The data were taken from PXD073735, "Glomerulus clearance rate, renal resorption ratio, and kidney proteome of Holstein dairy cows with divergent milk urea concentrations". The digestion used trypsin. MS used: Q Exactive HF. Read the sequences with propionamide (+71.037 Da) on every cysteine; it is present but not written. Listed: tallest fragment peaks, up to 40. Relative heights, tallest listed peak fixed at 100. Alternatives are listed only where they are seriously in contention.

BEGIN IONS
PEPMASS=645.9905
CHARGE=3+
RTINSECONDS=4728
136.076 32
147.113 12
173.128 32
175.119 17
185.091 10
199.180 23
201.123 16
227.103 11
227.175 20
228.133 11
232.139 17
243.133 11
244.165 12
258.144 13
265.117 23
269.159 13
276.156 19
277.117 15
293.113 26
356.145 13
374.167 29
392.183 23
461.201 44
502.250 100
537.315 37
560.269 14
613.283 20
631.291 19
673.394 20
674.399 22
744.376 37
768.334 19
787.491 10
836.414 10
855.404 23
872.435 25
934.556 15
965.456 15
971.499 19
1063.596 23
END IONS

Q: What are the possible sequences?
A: EYVLPSFEVQLEPEEK
Estimated probability: 99%

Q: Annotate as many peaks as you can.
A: 147.113 [y(1) +K]; 276.156 [y(2) +E]; 502.250 [y(4) +PE]; 631.291 [y(5) +E]; 744.376 [y(6) +L]; 872.435 [y(7) +Q]; 971.499 [y(8) +V]; 293.113 [b(2) +EY]; 392.183 [b(3) +V]; 836.414 [b(7)]; 965.456 [b(8) +E]; 258.144 [y(2)-H2O]; 613.283 [y(5)-H2O]; 855.404 [y(7)-NH3]; 374.167 [b(3)-H2O]; 265.117 [a(2)]; 185.091 [int PS]; 227.103 [int EP]; 228.133 [int VQ]; 243.133 [int LE]; 277.117 [int FE]; 356.145 [int EPE]; 461.201 [int PSFE]; 560.269 [int PSFEV]; 136.076 [immonium Y]